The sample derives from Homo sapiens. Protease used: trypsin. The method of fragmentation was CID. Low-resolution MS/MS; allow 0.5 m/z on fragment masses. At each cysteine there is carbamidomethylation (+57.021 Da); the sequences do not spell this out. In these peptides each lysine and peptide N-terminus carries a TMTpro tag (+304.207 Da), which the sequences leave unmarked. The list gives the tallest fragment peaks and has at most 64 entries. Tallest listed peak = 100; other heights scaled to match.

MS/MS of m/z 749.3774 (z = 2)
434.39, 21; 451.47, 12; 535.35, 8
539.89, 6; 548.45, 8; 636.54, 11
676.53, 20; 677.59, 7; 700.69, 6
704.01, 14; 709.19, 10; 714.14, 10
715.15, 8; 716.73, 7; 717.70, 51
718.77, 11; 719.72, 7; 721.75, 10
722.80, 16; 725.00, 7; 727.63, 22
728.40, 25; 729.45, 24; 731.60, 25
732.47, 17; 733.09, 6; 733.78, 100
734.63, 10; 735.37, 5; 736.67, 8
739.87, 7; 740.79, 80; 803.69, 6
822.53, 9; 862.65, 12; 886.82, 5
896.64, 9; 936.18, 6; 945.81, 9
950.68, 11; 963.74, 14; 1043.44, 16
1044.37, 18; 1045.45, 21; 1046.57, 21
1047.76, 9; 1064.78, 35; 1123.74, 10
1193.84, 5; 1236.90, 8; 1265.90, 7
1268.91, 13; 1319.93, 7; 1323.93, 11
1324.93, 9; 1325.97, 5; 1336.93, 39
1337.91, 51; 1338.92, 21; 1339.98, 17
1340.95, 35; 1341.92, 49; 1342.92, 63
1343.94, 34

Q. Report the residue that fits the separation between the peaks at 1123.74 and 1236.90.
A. Here the gap is 113.16, a match for leucine or isoleucine (L/I) with its residue mass of 113.08.

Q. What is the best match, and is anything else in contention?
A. ENQWTCISR (prob. 0.99)

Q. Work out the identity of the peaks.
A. 434.39 = b1; 535.35 = y4; 548.45 = b2; 636.54 = y5; 676.53 = b3; 677.59 = b3 iso1; 740.79 = precursor-H2O^2+; 822.53 = y6; 862.65 = b4; 950.68 = y7; 963.74 = b5; 1064.78 = y8; 1123.74 = b6; 1236.90 = b7; 1323.93 = b8; 1324.93 = b8 iso1